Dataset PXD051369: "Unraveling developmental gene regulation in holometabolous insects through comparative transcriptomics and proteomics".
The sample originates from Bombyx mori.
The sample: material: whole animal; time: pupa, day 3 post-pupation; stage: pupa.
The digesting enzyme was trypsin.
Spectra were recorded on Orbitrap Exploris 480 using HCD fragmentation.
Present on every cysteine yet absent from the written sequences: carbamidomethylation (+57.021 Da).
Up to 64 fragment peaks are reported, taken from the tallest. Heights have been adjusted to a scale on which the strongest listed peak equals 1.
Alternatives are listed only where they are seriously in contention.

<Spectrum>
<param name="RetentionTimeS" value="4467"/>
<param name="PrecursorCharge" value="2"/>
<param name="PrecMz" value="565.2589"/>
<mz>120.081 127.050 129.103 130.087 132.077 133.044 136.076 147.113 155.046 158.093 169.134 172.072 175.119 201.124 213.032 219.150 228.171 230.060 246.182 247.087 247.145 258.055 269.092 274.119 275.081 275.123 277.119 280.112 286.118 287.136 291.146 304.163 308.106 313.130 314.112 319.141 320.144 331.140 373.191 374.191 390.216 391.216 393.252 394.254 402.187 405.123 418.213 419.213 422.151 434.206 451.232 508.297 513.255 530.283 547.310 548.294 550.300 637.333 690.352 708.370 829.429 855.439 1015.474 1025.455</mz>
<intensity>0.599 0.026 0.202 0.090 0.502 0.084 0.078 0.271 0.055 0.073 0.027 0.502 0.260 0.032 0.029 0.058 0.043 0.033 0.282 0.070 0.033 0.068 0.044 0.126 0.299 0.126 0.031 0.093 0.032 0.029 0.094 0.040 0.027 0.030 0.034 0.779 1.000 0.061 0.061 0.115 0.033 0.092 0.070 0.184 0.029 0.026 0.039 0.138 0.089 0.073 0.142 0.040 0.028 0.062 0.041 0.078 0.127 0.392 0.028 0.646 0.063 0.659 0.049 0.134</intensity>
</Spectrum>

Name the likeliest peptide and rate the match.
NCFASVFER
Reliability: 99%

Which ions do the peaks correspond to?
855.439	y7
708.370	y6
120.081	imm. F
637.333	y5
275.081	b2
175.119	y1
451.232	y3
550.300	y4
422.151	b3
133.044	imm. C(cam)
434.206	y3-NH3
158.093	y1-NH3
247.087	a2
258.055	b2-NH3
1015.474	y8
304.163	y2
287.136	y2-NH3
690.352	y6-H2O
405.123	b3-NH3

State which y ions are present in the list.
y1, y2, y3, y4, y5, y6, y7 and y8.

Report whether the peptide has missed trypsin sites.
The peptide contains none.

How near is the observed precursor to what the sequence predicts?
The deviation from the calculated m/z of 565.2584 is +0.9 ppm.